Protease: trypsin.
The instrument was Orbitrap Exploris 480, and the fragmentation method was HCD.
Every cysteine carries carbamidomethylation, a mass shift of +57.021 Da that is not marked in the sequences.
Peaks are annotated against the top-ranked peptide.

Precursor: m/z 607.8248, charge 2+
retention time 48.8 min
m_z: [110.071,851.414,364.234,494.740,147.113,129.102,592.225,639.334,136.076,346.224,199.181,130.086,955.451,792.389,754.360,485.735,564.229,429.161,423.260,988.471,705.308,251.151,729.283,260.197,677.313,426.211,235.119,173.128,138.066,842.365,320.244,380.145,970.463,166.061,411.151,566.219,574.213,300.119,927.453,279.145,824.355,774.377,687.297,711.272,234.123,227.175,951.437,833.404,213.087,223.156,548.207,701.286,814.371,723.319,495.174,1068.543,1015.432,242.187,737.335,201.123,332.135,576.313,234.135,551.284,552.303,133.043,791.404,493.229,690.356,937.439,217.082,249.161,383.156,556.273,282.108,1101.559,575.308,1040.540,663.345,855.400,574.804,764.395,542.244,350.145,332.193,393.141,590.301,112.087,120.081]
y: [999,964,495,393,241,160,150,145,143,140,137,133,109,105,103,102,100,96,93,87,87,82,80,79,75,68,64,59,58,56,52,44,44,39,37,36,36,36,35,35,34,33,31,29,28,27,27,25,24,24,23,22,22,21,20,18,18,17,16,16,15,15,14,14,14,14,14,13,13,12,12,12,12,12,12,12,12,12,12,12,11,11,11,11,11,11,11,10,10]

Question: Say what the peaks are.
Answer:
- immonium H, 110.071
- y1-H2O, 129.102
- y1-NH3, 130.086
- immonium Y, 136.076
- y1, 147.113
- a2, 199.181
- internal-PD, 213.087
- internal-SE, 217.082
- internal-LH-CO, 223.156
- b2, 227.175
- internal-HP, 235.119
- y2-H2O, 242.187
- internal-LH, 251.151
- y2, 260.197
- internal-PDS-H2O, 282.108
- internal-PDS, 300.119
- b3-H2O, 346.224
- internal-HPD, 350.145
- b3, 364.234
- internal-SEY, 380.145
- y3, 423.260
- y7++, 426.211
- internal-PDSE, 429.161
- y8-H2O++, 485.735
- internal-SEYL, 493.229
- y8++, 494.740
- internal-DSEY, 495.174
- y9++, 551.284
- y4, 552.303
- b5, 576.313
- internal-PDSEY, 592.225
- y5, 639.334
- b6, 663.345
- internal-PDSEYL, 705.308
- y6-NH3, 737.335
- y6, 754.360
- a7, 764.395
- b7-H2O, 774.377
- b7, 792.389
- y7-H2O, 833.404
- y7, 851.414
- a8, 927.453
- b8-H2O, 937.439
- b8, 955.451
- y8-H2O, 970.463
- y8, 988.471
- a9, 1040.540
- b9, 1068.543
- y9, 1101.559

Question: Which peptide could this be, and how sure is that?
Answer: LLHPDSEYLK
Certainty: 99%

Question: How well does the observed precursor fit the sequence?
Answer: Error in ppm: +0.6 (calculated m/z 607.8244).

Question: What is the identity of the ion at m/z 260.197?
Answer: m/z 260.197: y2, the last 2 residues (LK), charge 1+.

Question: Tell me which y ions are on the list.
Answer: y1, y2, y3, y4, y5, y6, y7, y8 and y9.

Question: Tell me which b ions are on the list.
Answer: b2, b3, b5, b6, b7, b8 and b9.